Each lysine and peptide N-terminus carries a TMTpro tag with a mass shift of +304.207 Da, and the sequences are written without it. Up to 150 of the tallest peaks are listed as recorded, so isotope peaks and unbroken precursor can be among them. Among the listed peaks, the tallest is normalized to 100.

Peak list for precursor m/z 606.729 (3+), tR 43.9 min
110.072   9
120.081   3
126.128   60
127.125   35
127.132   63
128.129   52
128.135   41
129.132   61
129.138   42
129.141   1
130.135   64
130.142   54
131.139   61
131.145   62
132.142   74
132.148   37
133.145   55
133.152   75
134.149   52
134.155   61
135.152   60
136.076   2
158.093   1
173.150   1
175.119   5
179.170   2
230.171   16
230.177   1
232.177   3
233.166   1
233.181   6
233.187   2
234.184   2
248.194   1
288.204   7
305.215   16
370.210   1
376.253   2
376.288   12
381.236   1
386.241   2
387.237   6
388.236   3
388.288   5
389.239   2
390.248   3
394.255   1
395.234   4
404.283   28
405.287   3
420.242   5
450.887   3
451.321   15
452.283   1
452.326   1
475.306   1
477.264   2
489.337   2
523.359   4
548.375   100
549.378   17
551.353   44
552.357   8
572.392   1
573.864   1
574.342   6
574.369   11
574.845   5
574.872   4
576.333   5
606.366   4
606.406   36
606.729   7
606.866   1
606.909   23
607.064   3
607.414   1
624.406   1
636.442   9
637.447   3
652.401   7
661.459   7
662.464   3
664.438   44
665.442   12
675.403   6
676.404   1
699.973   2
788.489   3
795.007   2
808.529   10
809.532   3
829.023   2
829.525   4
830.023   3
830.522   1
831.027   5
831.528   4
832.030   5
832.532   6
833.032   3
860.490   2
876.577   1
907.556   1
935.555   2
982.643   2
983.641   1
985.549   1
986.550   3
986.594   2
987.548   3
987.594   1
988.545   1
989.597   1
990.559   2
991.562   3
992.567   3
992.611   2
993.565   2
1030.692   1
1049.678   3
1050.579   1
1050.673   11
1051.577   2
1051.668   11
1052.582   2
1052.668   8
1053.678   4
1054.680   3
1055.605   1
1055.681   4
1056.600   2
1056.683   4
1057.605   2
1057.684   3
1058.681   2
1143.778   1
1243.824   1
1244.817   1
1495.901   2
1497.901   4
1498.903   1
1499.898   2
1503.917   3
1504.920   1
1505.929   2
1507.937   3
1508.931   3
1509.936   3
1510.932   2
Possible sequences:
1) DGVVLFKK, probability 90%
Modifications: only the fixed ones
Elemental formula: C67[13C]21H147N13[15N]6O20
Calculated monoisotopic mass: 1817.1596 Da
Share of listed intensity explained: 62%
Backbone bonds with an ion: 7 of 7
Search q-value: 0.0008
Protein: Protein disulfide-isomerase (P4hb, P09103)
Residues the ladder does not order: none
Assigned peaks:
- 120.081: F immonium
- 126.128: reporter ion
- 127.125: reporter ion
- 127.132: reporter ion
- 128.129: reporter ion
- 128.135: reporter ion
- 129.132: reporter ion
- 129.138: reporter ion
- 129.141: reporter ion
- 130.135: reporter ion
- 130.142: reporter ion
- 131.139: reporter ion
- 131.145: reporter ion
- 132.142: reporter ion
- 132.148: reporter ion
- 133.145: reporter ion
- 133.152: reporter ion
- 134.149: reporter ion
- 134.155: reporter ion
- 135.152: reporter ion
- 305.215: intact tag
- 420.242: b1
- 451.321: y1
- 452.326: y1 iso1
- 477.264: b2
- 572.392: y4 2+
- 576.333: b3
- 606.729: precursor 3+
- 607.064: precursor 3+ iso1
- 675.403: b4
- 676.404: b4 iso1
- 699.973: y7 2+
- 788.489: b5
- 907.556: a6
- 935.555: b6
- 1030.692: y3
- 1143.778: y4

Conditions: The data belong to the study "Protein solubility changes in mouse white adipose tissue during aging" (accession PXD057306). The analysed material came from Mus musculus. The study examines how protein solubility (the insoluble proteome) changes in mouse white adipose tissue with aging. Soluble and insoluble tissue fractions were labeled with 18-plex TMT, pooled into one mix, and analyzed as a series of basic pH reverse phase fractions. Sample conditions: run type: fraction series; material: white adipose tissue; fraction: basic pH reverse phase fraction 40. Digested with trypsin. Data were collected with HCD fragmentation on Q Exactive HF.